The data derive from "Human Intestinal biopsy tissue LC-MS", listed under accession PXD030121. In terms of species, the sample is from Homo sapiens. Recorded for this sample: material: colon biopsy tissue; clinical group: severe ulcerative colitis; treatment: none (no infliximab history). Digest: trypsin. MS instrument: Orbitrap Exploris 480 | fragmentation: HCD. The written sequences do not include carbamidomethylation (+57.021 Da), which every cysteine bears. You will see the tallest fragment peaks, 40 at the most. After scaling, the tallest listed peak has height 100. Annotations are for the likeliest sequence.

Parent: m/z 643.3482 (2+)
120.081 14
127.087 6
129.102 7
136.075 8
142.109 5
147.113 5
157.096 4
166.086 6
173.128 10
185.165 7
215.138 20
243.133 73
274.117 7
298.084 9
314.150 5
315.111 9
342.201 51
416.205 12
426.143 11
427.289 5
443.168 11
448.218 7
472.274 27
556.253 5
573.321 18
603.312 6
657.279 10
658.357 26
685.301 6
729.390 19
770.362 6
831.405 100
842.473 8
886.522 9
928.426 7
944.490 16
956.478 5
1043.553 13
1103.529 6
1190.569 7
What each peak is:
* 147.11 = y1 +K
* 472.27 = y4 +PEV
* 603.31 = y5 +M
* 831.41 = y7 +PM
* 416.21 = y7++
* 944.49 = y8 +I
* 1043.55 = y9 +V
* 243.13 = b2 +IE
* 342.20 = b3 +V
* 129.10 = y1-H2O
* 215.14 = a2
* 685.30 = int. PMMPEV
Best candidate: IEVIPMMPEVK
Est. probability: 99%
Modifications: none | Theoretical neutral mass: 1284.6822 Da | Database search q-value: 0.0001 | Source protein: Very large A-kinase anchor protein (CRYBG3, Q68DQ2) | Location: 1634-1644 | Neutral mass: 1284.682 Da